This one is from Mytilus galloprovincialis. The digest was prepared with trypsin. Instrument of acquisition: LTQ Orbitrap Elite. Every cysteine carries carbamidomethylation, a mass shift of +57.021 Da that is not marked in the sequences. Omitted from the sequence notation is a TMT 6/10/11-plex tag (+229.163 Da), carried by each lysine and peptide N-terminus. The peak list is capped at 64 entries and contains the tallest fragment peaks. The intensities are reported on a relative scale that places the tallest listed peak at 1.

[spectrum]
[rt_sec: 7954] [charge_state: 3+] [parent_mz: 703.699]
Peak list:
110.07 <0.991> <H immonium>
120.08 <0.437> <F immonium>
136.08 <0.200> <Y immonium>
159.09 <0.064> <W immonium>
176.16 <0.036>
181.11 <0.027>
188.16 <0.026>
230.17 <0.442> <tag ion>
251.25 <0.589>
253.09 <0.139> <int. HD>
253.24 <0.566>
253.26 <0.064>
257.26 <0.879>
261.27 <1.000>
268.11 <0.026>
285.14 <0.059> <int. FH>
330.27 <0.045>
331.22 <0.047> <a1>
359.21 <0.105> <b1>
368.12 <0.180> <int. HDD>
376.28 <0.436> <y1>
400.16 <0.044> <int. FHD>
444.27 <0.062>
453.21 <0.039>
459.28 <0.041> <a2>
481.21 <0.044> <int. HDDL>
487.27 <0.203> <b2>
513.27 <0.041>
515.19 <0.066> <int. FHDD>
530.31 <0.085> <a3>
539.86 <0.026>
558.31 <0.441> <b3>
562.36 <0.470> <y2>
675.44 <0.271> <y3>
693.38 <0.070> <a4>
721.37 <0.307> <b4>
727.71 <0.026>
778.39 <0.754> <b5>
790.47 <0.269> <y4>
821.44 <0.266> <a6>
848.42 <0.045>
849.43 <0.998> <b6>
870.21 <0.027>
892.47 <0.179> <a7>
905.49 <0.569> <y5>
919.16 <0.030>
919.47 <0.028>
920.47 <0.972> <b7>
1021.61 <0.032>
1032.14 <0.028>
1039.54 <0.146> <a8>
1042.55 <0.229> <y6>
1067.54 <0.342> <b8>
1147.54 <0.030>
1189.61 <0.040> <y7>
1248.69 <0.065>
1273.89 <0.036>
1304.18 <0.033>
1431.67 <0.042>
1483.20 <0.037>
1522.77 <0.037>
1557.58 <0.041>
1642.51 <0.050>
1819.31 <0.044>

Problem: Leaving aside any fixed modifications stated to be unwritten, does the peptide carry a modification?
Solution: Modifications to report: none.

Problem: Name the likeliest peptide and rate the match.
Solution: EQAYGAAFHDDLWK (99%)

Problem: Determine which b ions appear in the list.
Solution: b1, b2, b3, b4, b5, b6, b7 and b8.

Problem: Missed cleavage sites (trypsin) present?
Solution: None present.

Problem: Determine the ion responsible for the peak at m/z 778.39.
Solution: mz=778.39; ion=b5; description=the first 5 residues (EQAYG), charge 1+